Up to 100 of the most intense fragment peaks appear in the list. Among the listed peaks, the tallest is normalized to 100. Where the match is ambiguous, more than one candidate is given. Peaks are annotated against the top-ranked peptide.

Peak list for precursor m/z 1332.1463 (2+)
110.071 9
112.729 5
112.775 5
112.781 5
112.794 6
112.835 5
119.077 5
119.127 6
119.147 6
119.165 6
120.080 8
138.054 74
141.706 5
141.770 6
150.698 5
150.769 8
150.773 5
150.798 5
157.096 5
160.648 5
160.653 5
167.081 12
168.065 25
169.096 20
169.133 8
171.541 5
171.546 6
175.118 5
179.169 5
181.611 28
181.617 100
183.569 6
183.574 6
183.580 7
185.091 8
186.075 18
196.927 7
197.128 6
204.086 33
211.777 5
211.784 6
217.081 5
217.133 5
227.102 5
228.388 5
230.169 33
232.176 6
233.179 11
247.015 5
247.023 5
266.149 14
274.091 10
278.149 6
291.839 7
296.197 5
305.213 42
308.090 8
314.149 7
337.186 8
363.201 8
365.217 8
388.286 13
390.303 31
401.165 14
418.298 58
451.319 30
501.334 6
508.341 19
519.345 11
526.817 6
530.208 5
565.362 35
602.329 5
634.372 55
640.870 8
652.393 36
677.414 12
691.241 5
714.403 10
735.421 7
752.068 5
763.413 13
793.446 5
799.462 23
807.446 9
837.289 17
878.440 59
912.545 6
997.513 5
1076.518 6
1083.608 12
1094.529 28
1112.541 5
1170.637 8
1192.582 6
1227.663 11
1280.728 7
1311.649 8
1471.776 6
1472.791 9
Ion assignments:
120.080	imm(F)
305.213	whole tag
390.303	a1
418.298	b1
451.319	y1
501.334	b2-H2O
508.341	y2
519.345	b2
565.362	y3
634.372	b3
652.393	y4
735.421	a4
763.413	b4
799.462	y5
878.440	b5
912.545	y6
1083.608	y9
1094.529	b7-H3PO4
1170.637	y10
1227.663	y11
1471.776	y13
1472.791	y13 13C
Leading candidate: [TMTpro]-LTDEDFS[Phospho]PFGSGGGLFSGGK[TMTpro] - very strong
Modified residues: a TMTpro tag on the N-terminus, phosphorylation on S7 and a TMTpro tag on K20
Theoretical neutral mass: 2662.2813 Da
Intensity explained: 39%
Precursor neutral mass: 2662.278 Da
Order taken from the database: F6-S7, P8-F9

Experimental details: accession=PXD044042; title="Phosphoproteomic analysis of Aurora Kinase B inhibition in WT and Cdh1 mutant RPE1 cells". Material from Homo sapiens was analysed. Recorded for this sample: strain: RPE1; material: cells; tmt mix: wild type and Cdh1 mutant, barasertib and untreated. The peptides result from digestion with trypsin. MS/MS on Orbitrap Eclipse, fragmentation by HCD.